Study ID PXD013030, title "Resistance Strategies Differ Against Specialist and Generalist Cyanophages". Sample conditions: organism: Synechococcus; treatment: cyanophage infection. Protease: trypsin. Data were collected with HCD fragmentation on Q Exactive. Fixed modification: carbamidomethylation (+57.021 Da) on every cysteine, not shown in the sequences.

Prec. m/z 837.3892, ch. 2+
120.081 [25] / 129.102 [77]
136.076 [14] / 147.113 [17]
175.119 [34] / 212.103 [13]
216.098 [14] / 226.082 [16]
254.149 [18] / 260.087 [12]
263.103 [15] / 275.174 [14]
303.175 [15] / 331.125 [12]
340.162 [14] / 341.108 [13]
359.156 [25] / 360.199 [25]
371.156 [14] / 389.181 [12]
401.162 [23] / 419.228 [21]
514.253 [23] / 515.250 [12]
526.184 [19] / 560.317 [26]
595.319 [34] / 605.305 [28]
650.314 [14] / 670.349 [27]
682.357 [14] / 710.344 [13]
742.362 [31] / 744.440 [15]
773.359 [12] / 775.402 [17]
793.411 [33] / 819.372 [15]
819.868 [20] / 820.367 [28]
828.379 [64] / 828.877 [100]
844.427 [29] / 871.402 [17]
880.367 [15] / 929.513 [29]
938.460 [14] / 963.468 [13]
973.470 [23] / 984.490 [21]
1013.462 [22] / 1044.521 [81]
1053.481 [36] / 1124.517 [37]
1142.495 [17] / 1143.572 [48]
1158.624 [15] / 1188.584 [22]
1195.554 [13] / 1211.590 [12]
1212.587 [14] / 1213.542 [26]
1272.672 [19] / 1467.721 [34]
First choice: QNDQGFLEHWGNTK
Match confidence: almost certain
PTMs: none; Elemental formula: C73H104N22O24; Matched intensity: 32%; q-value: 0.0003; Precursor neutral mass: 1672.764 Da
Ions assigned: 147.11 is y1 | 419.23 is y4 | 605.31 is y5 | 742.36 is y6 | 871.40 is y7 | 984.49 is y8 | 1188.58 is y10 | 773.36 is y13²⁺ | 129.10 is y1-H2O | 650.31 is y11-NH3²⁺ | 226.08 is b2-NH3 | 341.11 is b3-NH3 | 526.18 is b5-NH3 | 828.38 is parent-H2O²⁺ | 828.88 is parent-NH3²⁺ | 120.08 is immonium F